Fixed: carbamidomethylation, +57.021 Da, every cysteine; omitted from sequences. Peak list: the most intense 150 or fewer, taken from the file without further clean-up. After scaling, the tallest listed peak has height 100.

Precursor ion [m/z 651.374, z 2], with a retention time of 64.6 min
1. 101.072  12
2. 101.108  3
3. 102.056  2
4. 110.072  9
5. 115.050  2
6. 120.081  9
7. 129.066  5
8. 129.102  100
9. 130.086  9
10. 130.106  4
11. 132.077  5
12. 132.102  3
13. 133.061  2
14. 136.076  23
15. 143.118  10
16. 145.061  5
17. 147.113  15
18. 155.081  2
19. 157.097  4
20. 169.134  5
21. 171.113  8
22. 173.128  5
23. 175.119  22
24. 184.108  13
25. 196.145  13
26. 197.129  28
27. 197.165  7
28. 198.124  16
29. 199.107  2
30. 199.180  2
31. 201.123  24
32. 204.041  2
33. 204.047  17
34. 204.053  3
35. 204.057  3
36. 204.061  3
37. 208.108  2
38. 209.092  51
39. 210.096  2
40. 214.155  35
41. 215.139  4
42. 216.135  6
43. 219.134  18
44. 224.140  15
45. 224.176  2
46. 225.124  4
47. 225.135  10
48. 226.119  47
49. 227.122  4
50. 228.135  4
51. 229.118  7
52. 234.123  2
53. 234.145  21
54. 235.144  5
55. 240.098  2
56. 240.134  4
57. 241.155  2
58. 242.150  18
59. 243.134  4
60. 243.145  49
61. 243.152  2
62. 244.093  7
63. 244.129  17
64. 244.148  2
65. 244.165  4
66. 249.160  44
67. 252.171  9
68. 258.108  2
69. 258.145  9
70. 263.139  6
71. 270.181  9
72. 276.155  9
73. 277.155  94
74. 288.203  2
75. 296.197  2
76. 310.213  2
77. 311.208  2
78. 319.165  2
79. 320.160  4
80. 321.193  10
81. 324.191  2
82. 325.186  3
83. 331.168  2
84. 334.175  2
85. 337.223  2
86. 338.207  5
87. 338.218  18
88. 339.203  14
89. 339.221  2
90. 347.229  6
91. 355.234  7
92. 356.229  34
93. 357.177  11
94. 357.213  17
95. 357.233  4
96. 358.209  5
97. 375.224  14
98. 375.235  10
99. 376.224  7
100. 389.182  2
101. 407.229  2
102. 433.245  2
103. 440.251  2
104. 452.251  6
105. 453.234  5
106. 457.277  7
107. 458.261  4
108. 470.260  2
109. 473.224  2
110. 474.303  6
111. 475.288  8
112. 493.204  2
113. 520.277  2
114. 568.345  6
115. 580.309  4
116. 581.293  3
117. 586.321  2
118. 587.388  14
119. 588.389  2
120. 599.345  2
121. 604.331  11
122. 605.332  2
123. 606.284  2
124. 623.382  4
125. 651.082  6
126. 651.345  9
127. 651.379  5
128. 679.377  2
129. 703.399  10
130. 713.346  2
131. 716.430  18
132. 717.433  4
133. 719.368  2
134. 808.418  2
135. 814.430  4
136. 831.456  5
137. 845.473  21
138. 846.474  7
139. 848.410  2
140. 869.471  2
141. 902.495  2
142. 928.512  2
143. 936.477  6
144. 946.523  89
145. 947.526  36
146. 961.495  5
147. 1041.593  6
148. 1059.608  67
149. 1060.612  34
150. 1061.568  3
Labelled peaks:
175.119 → y1 +R
288.203 → y2 +I
375.235 → y3 +S
474.303 → y4 +V
587.388 → y5 +L
716.430 → y6 +E
845.473 → y7 +E
946.523 → y8 +T
1059.608 → y9 +L
243.145 → b2 +NK
356.229 → b3 +L
457.277 → b4 +T
586.321 → b5 +E
358.209 → y3-NH3
928.512 → y8-H2O
1041.593 → y9-H2O
225.135 → b2-H2O
226.119 → b2-NH3
338.218 → b3-H2O
339.203 → b3-NH3
440.251 → b4-NH3
651.379 → precursor 2+
473.224 → int LTEE
101.108 → immonium K
102.056 → immonium E
227.122 → b2-NH3 13C
339.221 → b3-H2O 13C
357.233 → b3 13C
588.389 → y5 13C
717.433 → y6 13C
846.474 → y7 13C
947.526 → y8 13C
1060.612 → y9 13C
Leading candidate: NKLTEELVSIR
Certainty: near certain, 99%
Modified residues: none; Chemical formula: C56H100N16O19; Calculated mass: 1300.7351 Da; Explained intensity: 35%; Backbone bonds with an ion: 9 of 10; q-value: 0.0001; Precursor neutral mass: 1300.733 Da; Order not fixed by the main ion series: N1-K2

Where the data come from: Enzymatic digestion was performed using trypsin. For these measurements the instrument was Q Exactive.